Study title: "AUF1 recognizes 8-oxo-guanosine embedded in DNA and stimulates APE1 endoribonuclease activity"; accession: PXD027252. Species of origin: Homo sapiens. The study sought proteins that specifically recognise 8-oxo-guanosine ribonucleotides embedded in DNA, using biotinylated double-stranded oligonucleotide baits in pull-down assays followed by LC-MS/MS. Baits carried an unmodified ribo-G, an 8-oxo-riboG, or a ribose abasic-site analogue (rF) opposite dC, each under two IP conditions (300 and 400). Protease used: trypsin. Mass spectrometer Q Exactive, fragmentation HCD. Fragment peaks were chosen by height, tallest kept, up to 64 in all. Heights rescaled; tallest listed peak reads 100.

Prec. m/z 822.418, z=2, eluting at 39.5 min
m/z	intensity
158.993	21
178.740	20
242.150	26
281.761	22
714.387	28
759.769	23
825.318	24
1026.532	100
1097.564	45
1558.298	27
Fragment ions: 714.387 y6+, 1026.532 y9+, 1097.564 y10+, 242.150 b3+
Ranking: {"LGAM(ox)SAAPSQPNSQIR": "highly likely"}
Chemical formula: C67H114N22O24S
Intensity explained: 59%
Protein: Death-inducer obliterator 1 (DIDO1, Q9BTC0)
Location: 656-671
Taxon: Homo sapiens
Order not shown by the fragments: L1-A3, M4-A6, P8-Q10, P11-R16